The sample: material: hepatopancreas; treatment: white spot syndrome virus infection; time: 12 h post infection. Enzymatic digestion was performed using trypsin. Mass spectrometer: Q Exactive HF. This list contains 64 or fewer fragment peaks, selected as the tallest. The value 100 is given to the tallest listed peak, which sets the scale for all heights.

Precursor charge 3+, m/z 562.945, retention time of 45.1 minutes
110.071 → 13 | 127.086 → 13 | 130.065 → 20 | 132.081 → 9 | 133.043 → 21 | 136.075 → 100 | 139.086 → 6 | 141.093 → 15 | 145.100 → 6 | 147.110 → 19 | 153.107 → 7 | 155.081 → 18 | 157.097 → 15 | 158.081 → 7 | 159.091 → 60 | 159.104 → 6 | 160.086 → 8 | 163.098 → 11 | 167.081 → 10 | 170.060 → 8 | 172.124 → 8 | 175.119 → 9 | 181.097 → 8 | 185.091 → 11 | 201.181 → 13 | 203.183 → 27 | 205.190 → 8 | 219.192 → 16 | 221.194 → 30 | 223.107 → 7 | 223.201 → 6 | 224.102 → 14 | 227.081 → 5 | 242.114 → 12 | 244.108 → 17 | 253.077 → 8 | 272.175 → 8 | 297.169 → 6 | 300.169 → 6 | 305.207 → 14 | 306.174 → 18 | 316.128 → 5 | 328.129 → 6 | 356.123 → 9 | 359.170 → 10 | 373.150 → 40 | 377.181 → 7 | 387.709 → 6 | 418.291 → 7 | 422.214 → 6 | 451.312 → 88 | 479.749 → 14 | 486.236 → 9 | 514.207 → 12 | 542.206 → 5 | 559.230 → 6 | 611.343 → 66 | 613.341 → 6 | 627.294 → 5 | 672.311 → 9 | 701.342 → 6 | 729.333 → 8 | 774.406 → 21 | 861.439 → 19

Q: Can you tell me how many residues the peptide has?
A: Peptide length = 11 residues.

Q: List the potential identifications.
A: WGEWLGPSYC[Carbamidomethyl]K[iTRAQ8plex] (firm)

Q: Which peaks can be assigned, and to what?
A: 451.31 is y1; 611.34 is y2; 306.17 is y2++; 774.41 is y3; 387.71 is y3++; 861.44 is y4; 479.75 is y5++; 244.11 is b2; 373.15 is b3; 559.23 is b4; 672.31 is b5; 729.33 is b6; 422.21 is y4-H2O++; 701.34 is a6; 127.09 is int. GP-CO; 155.08 is int. GP; 157.10 is int. PS-CO; 167.08 is int. PS-H2O; 185.09 is int. PS; 224.10 is int. GPS-H2O; 242.11 is int. GPS; 272.18 is int. WL-CO; 300.17 is int. WL; 316.13 is int. EW; 486.24 is int. GEWL; 133.04 is Imm-C(cam); 136.08 is Imm-Y; 159.09 is Imm-W

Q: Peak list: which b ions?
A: b2, b3, b4, b5 and b6.

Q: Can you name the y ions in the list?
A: y1, y2, y3, y4 and y5.